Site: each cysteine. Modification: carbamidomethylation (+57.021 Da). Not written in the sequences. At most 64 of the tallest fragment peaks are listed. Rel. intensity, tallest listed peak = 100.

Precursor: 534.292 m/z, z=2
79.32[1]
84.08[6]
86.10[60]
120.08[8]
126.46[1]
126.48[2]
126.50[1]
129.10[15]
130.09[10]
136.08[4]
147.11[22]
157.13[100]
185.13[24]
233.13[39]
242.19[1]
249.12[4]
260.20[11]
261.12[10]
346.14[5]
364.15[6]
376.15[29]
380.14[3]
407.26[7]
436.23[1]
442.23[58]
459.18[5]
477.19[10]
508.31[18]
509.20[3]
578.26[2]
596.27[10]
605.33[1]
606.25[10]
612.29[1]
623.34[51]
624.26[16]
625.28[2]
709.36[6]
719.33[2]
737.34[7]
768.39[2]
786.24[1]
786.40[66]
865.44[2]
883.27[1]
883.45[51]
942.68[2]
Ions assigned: imm. K-NH3 = 84.08; imm. L/I = 86.10; imm. F = 120.08; y1-H2O = 129.10; y1-NH3 = 130.09; imm. Y = 136.08; y1 = 147.11; a2 = 157.13; b2 = 185.13; internal PY-CO = 233.13; y2-H2O = 242.19; internal TF = 249.12; y2 = 260.20; internal PY = 261.12; internal DTF-H2O = 346.14; internal DTF = 364.15; internal PYD = 376.15; internal YDT = 380.14; y3 = 407.26; y7^2 = 442.23; y4 = 508.31; y5-H2O = 605.33; y5 = 623.34; internal PYDTF = 624.26; y6-H2O = 768.39; y6 = 786.40; y7-H2O = 865.44; y7 = 883.45
Proposed sequence: ALPYDTFLK
How sure: firm
Formula: C52H78N10O14 | Theoretical neutral mass: 1066.5699 Da | Explained intensity: 90% | Cleavages seen: 7 of 8 | Protein match: Carboxylic ester hydrolase (SMACR_05717, A0A8S8ZU46) | Residues whose order the peaks leave open: A1-L2

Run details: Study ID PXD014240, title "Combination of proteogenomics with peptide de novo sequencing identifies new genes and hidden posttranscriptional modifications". Species: Sordaria macrospora. Experimental condition: strain: R19027 (wild type); genotype: wild type; genome: PRJNA391581; material: mycelium; time: 7 days; medium: BMM liquid medium; method: trypsin digestion, pH 8. Digestion enzyme: trypsin.